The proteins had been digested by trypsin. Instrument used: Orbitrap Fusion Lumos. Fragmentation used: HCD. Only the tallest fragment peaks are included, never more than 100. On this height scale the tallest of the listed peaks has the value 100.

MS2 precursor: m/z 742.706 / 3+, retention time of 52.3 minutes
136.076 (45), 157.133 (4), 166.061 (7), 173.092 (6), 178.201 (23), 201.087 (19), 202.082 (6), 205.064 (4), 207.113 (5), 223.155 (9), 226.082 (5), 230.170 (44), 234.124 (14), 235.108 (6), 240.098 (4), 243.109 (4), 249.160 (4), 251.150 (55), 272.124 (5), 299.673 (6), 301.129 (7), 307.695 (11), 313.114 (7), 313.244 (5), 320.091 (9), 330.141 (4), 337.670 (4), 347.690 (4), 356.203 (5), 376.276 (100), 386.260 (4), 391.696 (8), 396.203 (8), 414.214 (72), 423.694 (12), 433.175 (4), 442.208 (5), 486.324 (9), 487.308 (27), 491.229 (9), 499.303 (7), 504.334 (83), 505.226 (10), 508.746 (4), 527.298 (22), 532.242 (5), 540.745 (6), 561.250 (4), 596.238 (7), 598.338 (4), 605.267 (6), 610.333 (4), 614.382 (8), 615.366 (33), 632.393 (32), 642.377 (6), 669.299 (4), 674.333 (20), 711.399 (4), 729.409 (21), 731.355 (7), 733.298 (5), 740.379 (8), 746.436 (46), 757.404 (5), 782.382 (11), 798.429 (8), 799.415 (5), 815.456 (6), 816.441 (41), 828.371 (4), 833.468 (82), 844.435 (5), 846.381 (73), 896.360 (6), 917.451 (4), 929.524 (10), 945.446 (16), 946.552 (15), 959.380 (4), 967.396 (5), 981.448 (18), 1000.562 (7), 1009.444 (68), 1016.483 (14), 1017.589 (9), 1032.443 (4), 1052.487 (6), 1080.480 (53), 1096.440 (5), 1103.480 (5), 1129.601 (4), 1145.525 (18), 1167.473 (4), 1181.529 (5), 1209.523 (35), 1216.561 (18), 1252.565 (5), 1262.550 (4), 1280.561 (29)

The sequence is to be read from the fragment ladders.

The neutral mass of the precursor (m/z 742.706, 3+) is 2225.096 Da.

y series, C-terminal end first, starting from the mass of water plus a proton (19.018):
y1 376.276: +357.258 = K(+229.16)
y2 504.334: +128.058 = Q
y3 632.393: +128.059 = Q
y4 746.436: +114.043 = N
y5 833.468: +87.032 = S
y6 946.552: +113.084 = L/I
y7 1017.589: +71.037 = A
MH+ minus the last y ion: 1208.51 = a gap, not read here

b series, reading in from the N-terminus, initial value a proton (1.007):
b2 251.150: +250.143 = perhaps H + L/I (order unknown)
b3 414.214: +163.064 = Y
b4 527.298: +113.084 = L/I
b5 674.333: +147.035 = M(+15.99)
b6 731.355: +57.022 = G
b7 846.381: +115.026 = D
b8 1009.444: +163.063 = Y
b9 1080.480: +71.036 = A
b10 1209.523: +129.043 = E
b11 1280.561: +71.038 = A

So far the sequence reads [250.143]YLM[+15.9949]GDYAEALSNQQK[+229.1629], with masses in place of the unread parts. Leu and Ile weigh the same, so both are written L.

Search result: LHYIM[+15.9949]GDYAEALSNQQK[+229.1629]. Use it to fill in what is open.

LH accounts for the 250.143 gap (calc. 250.143).
Total: 2225.099 Da calculated, 2225.096 Da from the precursor.

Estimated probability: 0.99
Identified fragments:
* 376.28 = y1
* 504.33 = y2
* 632.39 = y3
* 746.44 = y4
* 833.47 = y5
* 946.55 = y6
* 1017.59 = y7
* 251.15 = b2
* 414.21 = b3
* 527.30 = b4
* 674.33 = b5
* 337.67 = b5++
* 731.36 = b6
* 846.38 = b7
* 423.69 = b7++
* 1009.44 = b8
* 505.23 = b8++
* 1080.48 = b9
* 540.75 = b9++
* 1209.52 = b10
* 605.27 = b10++
* 1280.56 = b11
* 486.32 = y2-H2O
* 487.31 = y2-NH3
* 614.38 = y3-H2O
* 615.37 = y3-NH3
* 729.41 = y4-NH3
* 815.46 = y5-H2O
* 816.44 = y5-NH3
* 929.52 = y6-NH3
* 1000.56 = y7-NH3
* 1129.60 = y8-NH3
* 396.20 = b3-H2O
* 610.33 = b5-CH4SO
* 782.38 = b7-CH4SO
* 828.37 = b7-H2O
* 945.45 = b8-CH4SO
* 1016.48 = b9-CH4SO
* 1145.53 = b10-CH4SO
* 1216.56 = b11-CH4SO
* 1262.55 = b11-H2O
* 223.16 = a2
* 499.30 = a4
* 981.45 = a8
* 1052.49 = a9
* 1181.53 = a10
* 1252.57 = a11
* 173.09 = internal AE-CO
* 201.09 = internal AE
* 202.08 = internal SN
* 205.06 = internal M[+15.9949]G
* 207.11 = internal YA-CO
* 235.11 = internal YA
* 243.11 = internal NQ
* 272.12 = internal AEA
* 301.13 = internal HY
* 320.09 = internal M[+15.9949]GD
* 330.14 = internal SNQ
* 433.18 = internal IM[+15.9949]GD
* 561.25 = internal HYIM[+15.9949]
* 136.08 = immonium Y
* 230.17 = tag ion